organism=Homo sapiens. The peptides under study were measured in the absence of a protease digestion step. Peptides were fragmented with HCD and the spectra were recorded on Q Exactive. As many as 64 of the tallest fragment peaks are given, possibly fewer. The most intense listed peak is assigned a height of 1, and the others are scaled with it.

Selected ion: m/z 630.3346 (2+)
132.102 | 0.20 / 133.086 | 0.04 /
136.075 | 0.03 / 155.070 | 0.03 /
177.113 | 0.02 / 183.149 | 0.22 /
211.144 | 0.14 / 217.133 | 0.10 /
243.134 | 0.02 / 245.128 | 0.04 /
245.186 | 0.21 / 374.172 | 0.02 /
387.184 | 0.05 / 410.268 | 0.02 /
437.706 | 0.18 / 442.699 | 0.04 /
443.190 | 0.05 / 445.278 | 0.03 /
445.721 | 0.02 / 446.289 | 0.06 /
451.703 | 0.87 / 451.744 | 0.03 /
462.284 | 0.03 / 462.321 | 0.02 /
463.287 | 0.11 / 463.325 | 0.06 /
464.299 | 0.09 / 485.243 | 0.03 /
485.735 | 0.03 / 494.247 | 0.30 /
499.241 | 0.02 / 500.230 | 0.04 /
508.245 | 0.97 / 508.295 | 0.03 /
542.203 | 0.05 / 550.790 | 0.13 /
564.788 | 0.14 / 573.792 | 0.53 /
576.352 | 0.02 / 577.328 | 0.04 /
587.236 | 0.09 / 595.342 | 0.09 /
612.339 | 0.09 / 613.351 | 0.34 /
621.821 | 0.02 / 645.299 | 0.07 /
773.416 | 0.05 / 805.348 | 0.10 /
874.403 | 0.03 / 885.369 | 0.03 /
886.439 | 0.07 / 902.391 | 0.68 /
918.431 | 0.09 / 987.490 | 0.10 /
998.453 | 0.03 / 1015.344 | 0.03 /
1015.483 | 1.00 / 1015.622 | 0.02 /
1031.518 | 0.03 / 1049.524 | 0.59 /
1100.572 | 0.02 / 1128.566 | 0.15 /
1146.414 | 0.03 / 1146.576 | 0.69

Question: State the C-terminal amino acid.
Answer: Leucine or isoleucine (L/I).

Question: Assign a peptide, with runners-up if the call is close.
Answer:
- IPFERDQEIL [confident]

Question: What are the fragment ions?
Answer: {"132.102": "y1+", "245.186": "y2+", "773.416": "y6+", "1049.524": "y8+", "1146.576": "y9+", "573.792": "y9++", "211.144": "b2+", "886.439": "b7+", "1015.483": "b8+", "508.245": "b8++", "1128.566": "b9+", "564.788": "b9++", "1031.518": "y8-H2O+", "998.453": "b8-NH3+", "499.241": "b8-H2O++", "183.149": "a2+", "987.490": "a8+", "1100.572": "a9+", "621.821": "p-NH3++", "217.133": "internal PF-CO", "243.134": "internal EI", "245.128": "internal PF", "374.172": "internal PFE", "645.299": "internal PFERD"}

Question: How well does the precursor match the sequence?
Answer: The theoretical value, m/z 630.3352, yields a relative error of -0.9 ppm.

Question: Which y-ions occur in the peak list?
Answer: y1, y2, y6, y8 and y9.